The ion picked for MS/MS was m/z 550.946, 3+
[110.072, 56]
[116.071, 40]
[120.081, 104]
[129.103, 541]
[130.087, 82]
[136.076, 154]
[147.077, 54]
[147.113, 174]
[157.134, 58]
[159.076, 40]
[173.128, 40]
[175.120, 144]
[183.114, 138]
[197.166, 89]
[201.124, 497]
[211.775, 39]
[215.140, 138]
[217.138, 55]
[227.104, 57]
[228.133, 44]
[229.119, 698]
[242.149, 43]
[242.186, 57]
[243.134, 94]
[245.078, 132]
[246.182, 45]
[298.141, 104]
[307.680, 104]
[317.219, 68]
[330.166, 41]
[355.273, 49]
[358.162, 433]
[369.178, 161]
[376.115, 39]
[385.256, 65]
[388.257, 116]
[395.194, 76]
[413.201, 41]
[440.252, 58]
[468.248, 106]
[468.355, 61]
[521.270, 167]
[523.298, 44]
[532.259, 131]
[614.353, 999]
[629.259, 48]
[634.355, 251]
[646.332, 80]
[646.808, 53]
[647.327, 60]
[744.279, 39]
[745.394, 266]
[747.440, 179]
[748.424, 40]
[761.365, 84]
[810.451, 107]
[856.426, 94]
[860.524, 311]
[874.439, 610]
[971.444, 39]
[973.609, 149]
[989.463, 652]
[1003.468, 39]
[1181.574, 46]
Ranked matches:
  LEVQEEYIKDEQK [low, 40%]
Precursor neutral mass: 1649.816 Da
Identified fragments: 129.103 y1-H2O, 147.113 y1, 136.076 imm(Y), 215.140 a2, 243.134 b2, 130.087 y1-NH3, 647.327 y5, 646.808 y10-NH3(2+), 1181.574 y9

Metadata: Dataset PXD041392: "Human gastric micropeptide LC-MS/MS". The biological source of the sample is Homo sapiens. Digestion: trypsin. Which instrument and fragmentation? Orbitrap Fusion Lumos and HCD.